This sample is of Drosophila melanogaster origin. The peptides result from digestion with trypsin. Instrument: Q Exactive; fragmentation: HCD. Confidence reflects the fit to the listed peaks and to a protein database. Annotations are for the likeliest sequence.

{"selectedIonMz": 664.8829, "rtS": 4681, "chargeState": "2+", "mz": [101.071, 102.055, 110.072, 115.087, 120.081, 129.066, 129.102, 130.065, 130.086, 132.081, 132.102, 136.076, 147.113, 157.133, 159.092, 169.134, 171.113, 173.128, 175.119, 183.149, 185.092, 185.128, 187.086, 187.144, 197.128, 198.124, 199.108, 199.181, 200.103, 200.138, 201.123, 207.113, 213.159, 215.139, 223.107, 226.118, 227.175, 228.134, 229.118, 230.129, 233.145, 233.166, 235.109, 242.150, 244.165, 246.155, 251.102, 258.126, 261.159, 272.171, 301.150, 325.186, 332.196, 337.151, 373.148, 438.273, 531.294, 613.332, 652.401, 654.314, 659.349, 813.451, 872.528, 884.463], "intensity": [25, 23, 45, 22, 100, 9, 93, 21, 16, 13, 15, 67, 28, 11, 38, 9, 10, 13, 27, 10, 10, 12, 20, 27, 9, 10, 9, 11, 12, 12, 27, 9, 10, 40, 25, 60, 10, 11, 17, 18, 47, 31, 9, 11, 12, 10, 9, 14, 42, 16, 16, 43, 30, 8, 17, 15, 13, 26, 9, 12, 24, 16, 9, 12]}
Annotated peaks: 101.071 is Q immonium; 120.081 is F immonium; 132.102 is y1; 200.103 is internal-AAG; 215.139 is y2-H2O; 233.166 is a2; 261.159 is b2; 325.186 is internal-PQV; 332.196 is b3; 438.273 is internal-PQVL; 531.294 is b6; 652.401 is y6-H2O; 659.349 is b7; 884.463 is b9
Candidate: LFAAGAQPQVLTL (prob. 99%)
PTMs: none
Molecular formula: C62H101N15O17
Calculated monoisotopic mass: 1327.7500 Da
Precursor mass error: +0.9 ppm
Termini: one end was not made by the enzyme